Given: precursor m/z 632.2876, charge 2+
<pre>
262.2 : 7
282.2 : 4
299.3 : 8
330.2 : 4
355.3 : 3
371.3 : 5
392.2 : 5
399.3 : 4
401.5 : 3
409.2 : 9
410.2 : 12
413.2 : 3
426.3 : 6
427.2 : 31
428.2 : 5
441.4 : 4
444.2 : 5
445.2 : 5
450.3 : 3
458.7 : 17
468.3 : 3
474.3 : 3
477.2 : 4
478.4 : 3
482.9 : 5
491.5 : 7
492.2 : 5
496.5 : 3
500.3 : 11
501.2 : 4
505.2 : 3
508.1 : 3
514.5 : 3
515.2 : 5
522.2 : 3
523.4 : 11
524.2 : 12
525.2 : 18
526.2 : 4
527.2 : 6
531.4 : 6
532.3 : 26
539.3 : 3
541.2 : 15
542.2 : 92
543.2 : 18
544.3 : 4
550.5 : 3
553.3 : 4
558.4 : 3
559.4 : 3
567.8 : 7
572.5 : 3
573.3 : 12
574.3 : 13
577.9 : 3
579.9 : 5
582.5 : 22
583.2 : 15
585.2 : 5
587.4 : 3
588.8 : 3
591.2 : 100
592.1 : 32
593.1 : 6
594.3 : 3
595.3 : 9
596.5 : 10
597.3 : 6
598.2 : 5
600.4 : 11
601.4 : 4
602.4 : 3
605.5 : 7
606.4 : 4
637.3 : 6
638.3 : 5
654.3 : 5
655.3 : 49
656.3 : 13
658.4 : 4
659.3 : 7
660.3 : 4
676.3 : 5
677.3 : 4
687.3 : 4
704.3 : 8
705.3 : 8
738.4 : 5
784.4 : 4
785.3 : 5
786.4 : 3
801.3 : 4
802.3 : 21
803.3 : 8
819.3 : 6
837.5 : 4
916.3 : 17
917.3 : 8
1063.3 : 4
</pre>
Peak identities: 299.3 -> y2 | 409.2 -> y3-H2O | 410.2 -> y3-NH3 | 427.2 -> y3 | 428.2 -> y3+i | 444.2 -> b4-H2O | 458.7 -> y7(2+) | 524.2 -> y4-H2O | 525.2 -> y4-NH3 | 526.2 -> y4-NH3+i | 532.3 -> y8(2+) | 542.2 -> y4 | 543.2 -> y4+i | 591.2 -> b5-H2O | 592.1 -> b5-H2O+i | 637.3 -> y5-H2O | 655.3 -> y5 | 656.3 -> y5+i | 704.3 -> b6-H2O | 705.3 -> b6-NH3 | 785.3 -> y6-NH3 | 786.4 -> y6-NH3+i | 802.3 -> y6 | 803.3 -> y6+i | 819.3 -> b7-H2O | 916.3 -> y7 | 917.3 -> y7+i
Best hit: EAFNM(+15.99)IDQNR(+10.01), probability 99%
Modifications: oxidation on M5 and a heavy SILAC label on R10; Formula: C45[13C]6H80N12[15N]4O19S; Monoisotopic mass: 1262.5589 Da; Explained intensity: 58%; Bonds covered: 7 of 9; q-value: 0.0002; Neutral mass: 1262.561 Da; Order taken from the database: E1-A2, N9-R10

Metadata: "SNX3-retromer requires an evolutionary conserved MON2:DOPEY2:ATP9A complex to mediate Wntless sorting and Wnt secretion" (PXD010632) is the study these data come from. Sample source (organism): Homo sapiens. Digestion enzyme: trypsin. Which instrument and fragmentation? LTQ Orbitrap Velos and CID. Fragments were measured at unit resolution, so match them within 0.5 m/z.